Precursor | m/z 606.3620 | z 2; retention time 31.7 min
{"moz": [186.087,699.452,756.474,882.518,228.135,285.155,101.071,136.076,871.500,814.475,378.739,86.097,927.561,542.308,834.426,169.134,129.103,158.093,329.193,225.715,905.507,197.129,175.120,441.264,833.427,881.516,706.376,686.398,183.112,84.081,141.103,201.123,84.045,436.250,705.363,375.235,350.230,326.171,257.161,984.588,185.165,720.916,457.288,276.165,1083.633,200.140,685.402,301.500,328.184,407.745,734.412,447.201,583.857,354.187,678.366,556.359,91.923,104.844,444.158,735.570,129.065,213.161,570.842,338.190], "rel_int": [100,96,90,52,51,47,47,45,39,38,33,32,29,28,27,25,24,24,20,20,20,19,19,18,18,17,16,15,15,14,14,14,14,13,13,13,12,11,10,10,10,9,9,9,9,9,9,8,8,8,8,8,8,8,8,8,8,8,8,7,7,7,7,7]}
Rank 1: (cam)-AGVIDPVKVTR
Assignment confidence: about even, 45%
Not ruled out: AGVIDPVK(cam)VTR (less likely, 10%)
Neutral mass: 1210.709 Da
Fragment annotation (first sequence): 84.081: imm. K-NH3; 86.097: imm. L/I; 101.071: a1; 129.065: b1; 158.093: a2; 175.120: y1; 186.087: b2; 257.161: a3; 276.165: y2; 285.155: b3; 326.171: int(IDP); 328.184: int(VID); 350.230: y6++; 375.235: y3; 407.745: y7++; 699.452: y6; 814.475: y7; 927.561: y8; 1083.633: y10

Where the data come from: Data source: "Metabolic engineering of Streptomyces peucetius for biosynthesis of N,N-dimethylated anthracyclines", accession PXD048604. Source organism: Streptomyces peucetius subsp. caesius. Enzyme: trypsin. The peptide ions were fragmented by HCD; the mass spectrometer was Q Exactive HF.